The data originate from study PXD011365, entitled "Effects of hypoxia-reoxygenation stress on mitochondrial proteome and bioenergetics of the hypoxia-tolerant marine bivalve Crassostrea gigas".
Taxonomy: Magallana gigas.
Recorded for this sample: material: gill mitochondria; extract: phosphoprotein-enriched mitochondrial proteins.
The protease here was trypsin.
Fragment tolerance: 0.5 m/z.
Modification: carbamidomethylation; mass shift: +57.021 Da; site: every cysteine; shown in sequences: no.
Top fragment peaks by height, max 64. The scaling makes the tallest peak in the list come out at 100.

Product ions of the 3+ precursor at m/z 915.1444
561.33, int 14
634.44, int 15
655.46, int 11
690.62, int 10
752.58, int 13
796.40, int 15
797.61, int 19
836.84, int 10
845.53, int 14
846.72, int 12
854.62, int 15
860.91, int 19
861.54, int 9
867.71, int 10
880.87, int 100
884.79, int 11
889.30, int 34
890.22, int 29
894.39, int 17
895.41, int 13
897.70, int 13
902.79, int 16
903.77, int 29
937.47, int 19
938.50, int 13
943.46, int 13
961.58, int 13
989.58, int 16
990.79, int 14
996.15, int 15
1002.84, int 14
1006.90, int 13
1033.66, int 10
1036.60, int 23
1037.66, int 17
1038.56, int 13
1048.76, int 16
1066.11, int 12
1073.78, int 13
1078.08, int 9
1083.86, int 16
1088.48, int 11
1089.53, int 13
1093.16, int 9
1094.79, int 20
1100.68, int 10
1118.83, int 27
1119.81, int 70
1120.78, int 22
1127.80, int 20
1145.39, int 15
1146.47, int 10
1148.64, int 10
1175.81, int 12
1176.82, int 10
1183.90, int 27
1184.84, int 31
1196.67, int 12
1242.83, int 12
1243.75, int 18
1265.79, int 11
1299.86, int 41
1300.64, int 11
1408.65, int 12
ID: KTGAYLPGAYEEVVDIVN[Deamidated]AYVLTEK, probability 0.65
Annotated peaks:
561.33, int 14 <?>
634.44, int 15 <b6>
655.46, int 11 <?>
690.62, int 10 <b13++>
752.58, int 13 <y6>
796.40, int 15 <?>
797.61, int 19 <?>
836.84, int 10 <?>
845.53, int 14 <?>
846.72, int 12 <?>
854.62, int 15 <?>
860.91, int 19 <?>
861.54, int 9 <y15++>
867.71, int 10 <?>
880.87, int 100 <?>
884.79, int 11 <?>
889.30, int 34 <?>
890.22, int 29 <?>
894.39, int 17 <?>
895.41, int 13 <?>
897.70, int 13 <?>
902.79, int 16 <?>
903.77, int 29 <b17++>
937.47, int 19 <?>
938.50, int 13 <?>
943.46, int 13 <?>
961.58, int 13 <?>
989.58, int 16 <?>
990.79, int 14 <?>
996.15, int 15 <?>
1002.84, int 14 <?>
1006.90, int 13 <?>
1033.66, int 10 <?>
1036.60, int 23 <?>
1037.66, int 17 <?>
1038.56, int 13 <?>
1048.76, int 16 <?>
1066.11, int 12 <?>
1073.78, int 13 <?>
1078.08, int 9 <b20++>
1083.86, int 16 <?>
1088.48, int 11 <?>
1089.53, int 13 <?>
1093.16, int 9 <?>
1094.79, int 20 <?>
1100.68, int 10 <?>
1118.83, int 27 <?>
1119.81, int 70 <?>
1120.78, int 22 <?>
1127.80, int 20 <b21++>
1145.39, int 15 <?>
1146.47, int 10 <?>
1148.64, int 10 <?>
1175.81, int 12 <?>
1176.82, int 10 <?>
1183.90, int 27 <?>
1184.84, int 31 <?>
1196.67, int 12 <?>
1242.83, int 12 <?>
1243.75, int 18 <?>
1265.79, int 11 <y11>
1299.86, int 41 <?>
1300.64, int 11 <?>
1408.65, int 12 <?>